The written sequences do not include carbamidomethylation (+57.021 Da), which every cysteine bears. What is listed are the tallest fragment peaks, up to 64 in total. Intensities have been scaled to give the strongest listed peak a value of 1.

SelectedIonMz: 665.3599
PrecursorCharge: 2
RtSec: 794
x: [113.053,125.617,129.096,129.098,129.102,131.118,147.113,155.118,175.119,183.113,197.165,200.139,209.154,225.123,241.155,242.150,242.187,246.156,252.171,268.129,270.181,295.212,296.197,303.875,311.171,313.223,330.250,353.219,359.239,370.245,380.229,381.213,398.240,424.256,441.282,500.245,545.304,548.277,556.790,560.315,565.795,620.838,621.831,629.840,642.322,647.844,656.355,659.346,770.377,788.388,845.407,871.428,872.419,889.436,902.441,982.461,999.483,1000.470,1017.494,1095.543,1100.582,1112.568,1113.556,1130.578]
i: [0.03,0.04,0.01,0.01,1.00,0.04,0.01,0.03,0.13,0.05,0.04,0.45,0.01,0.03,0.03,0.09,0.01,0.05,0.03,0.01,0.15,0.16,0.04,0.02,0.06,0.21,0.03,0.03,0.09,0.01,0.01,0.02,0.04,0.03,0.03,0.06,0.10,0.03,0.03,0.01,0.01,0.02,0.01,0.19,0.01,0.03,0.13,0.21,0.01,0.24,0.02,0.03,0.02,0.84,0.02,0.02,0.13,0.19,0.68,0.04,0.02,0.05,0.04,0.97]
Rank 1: AKLQTENGELAR [very high, 99%]
PTMs: none
Formula: C55H96N18O20
Calculated mass: 1328.7048 Da
Mass error: +0.3 ppm
Intensity explained: 73%
Bonds covered: 10 of 11
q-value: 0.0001
Source protein: Myosin-6 (MYH6, P13533)
Measured neutral mass: 1328.705 Da
Residues whose order the peaks leave open: G8-E9
Peak labels: 1130.578 = y10 | 889.436 = y8 | 1017.494 = y9 | 200.139 = b2 | 788.388 = y7 | 313.223 = b3 | 659.346 = y6 | 629.840 = y11 2+ | 1000.470 = y9-NH3 | 295.212 = b3-H2O | 999.483 = y9-H2O | 175.119 = y1 | 656.355 = prec-H2O 2+ | 545.304 = y5 | 242.150 = int(LQ) | 359.239 = y3 | 500.245 = y9-H2O 2+ | 183.113 = b2-NH3 | 246.156 = y2 | 1112.568 = y10-H2O | 1113.556 = y10-NH3 | 296.197 = b3-NH3 | 871.428 = y8-H2O | 441.282 = b4 | 556.790 = y10-H2O 2+ | 424.256 = b4-NH3 | 620.838 = y11-H2O 2+ | 770.377 = y7-H2O | 642.322 = y6-NH3 | 565.795 = y10 2+ | 370.245 = int(KLQ) | 242.187 = int(KL)

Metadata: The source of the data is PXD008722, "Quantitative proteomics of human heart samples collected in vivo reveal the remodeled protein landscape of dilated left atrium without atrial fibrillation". Sample origin: Homo sapiens. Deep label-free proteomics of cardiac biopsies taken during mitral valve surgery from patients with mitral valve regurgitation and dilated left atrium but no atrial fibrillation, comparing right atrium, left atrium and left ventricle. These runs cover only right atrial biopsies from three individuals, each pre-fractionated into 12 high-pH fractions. Sample details: material: right atrium biopsy; clinical group: mitral valve regurgitation; fraction: 7. The peptides come from proteins digested with trypsin. MS/MS on Q Exactive, fragmentation by HCD.